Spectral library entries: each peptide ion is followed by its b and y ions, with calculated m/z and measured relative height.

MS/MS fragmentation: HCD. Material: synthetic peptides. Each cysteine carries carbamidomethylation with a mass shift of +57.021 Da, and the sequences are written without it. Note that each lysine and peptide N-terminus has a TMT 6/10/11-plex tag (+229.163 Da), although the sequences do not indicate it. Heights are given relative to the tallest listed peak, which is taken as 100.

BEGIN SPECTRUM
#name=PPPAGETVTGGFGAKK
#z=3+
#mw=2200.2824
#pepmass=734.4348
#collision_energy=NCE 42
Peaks
327.223=43 (b1)
367.270=5 (y2^2)
376.276=100 (y1)
402.789=9 (y3^2)
424.276=9 (b2)
431.300=23 (y4^2)
504.834=17 (y5^2)
533.345=14 (y6^2)
561.855=27 (y7^2)
592.366=46 (b4)
612.379=35 (y8^2)
649.387=39 (b5)
661.913=9 (y9^2)
712.437=17 (y10^2)
733.534=31 (y2)
778.430=56 (b6)
804.571=11 (y3)
805.469=10 (y12^2)
840.988=10 (y13^2)
879.477=33 (b7)
889.514=30 (y14^2)
938.041=40 (y15^2)
978.546=9 (b8)
1008.661=11 (y5)
1065.682=18 (y6)
1079.593=5 (b9)
1122.703=32 (y7)
1223.751=34 (y8)
1322.820=10 (y9)
1423.867=7 (y10)
1778.021=4 (y14)
END SPECTRUM

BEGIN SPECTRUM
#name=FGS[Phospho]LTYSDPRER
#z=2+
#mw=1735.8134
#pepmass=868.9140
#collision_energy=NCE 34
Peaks
175.119=20 (y1)
304.162=7 (y2)
377.239=15 (b1)
434.260=13 (b2)
557.315=100 (y4)
1180.512=4 (b8)
END SPECTRUM

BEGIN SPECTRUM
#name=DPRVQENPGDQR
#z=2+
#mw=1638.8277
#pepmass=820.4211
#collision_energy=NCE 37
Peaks
175.119=2 (y1)
303.178=28 (y2)
345.197=4 (b1)
572.279=2 (y5)
648.326=100 (y11^2)
669.336=2 (b10^2)
686.322=3 (y6)
815.364=1 (y7)
943.423=1 (y8)
1042.491=3 (y9)
1295.645=2 (y11)
1337.665=6 (b10)
END SPECTRUM

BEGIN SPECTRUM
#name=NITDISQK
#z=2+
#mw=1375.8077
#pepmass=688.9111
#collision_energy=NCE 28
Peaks
344.213=30 (b1)
376.276=20 (y1)
457.297=40 (b2)
504.334=10 (y2)
558.345=20 (b3)
591.366=40 (y3)
673.372=100 (b4)
704.450=100 (y4)
786.456=20 (b5)
819.477=20 (y5)
920.525=50 (y6)
1001.547=10 (b7)
1033.609=20 (y7)
END SPECTRUM